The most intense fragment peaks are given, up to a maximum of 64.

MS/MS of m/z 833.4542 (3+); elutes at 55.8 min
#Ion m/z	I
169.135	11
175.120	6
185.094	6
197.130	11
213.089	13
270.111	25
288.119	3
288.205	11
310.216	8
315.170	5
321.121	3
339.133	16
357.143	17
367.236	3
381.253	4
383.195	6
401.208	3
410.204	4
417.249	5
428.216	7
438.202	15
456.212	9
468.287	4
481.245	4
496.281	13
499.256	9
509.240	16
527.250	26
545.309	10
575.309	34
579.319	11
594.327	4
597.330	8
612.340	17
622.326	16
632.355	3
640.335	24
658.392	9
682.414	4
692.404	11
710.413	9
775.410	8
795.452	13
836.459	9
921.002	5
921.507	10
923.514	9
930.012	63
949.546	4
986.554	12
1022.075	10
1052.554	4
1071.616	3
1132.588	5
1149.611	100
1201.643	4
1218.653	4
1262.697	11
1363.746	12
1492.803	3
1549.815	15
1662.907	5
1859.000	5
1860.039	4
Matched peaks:
y1 +R: 175.120
y2 +L: 288.205
y3 +E: 417.249
y4 +Q: 545.309
y5 +L: 658.392
y6 +H: 795.452
y7 +Q: 923.514
y8 +E: 1052.554
y9 +P: 1149.611
y9²⁺: 575.309
y10 +L: 1262.697
y11 +T: 1363.746
y13 +GE: 1549.815
y13²⁺: 775.410
y14 +L: 1662.907
y16²⁺ +PV: 930.012
y17²⁺ +L: 986.554
y18²⁺ +A: 1022.075
y19²⁺ +V: 1071.616
b2 +PD: 213.089
b3 +G: 270.111
b4 +S: 357.143
b5 +V: 456.212
b6 +A: 527.250
b7 +L: 640.335
b9 +PV: 836.459
b10 +L: 949.546
y9-NH3: 1132.588
y16-H2O²⁺: 921.002
y16-NH3²⁺: 921.507
b4-H2O: 339.133
b5-H2O: 438.202
b6-H2O: 509.240
b7-H2O: 622.326
b13-H2O: 1218.653
a2: 185.094
a5: 428.216
a6: 499.256
a7: 612.340
int PV-CO: 169.135
int PV: 197.130
int GET: 288.119
int LPV: 310.216
int GSVA: 315.170
int PVLG: 367.236
int VALP: 381.253
int LGET: 401.208
int PVLGE: 496.281
int PVLGET: 597.330
Possible sequences:
  PDGSVALPVLGETLPEQHLQELR	0.99
Theoretical neutral mass: 2497.3177 Da
Error: +9.2 ppm
Source protein: tRNA wybutosine-synthesizing protein 2 homolog (TRMT12, Q53H54)
Taxon: Homo sapiens
Observed mass: 2497.341 Da

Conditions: Biological source: Homo sapiens. The technique used to fragment the peptides was HCD.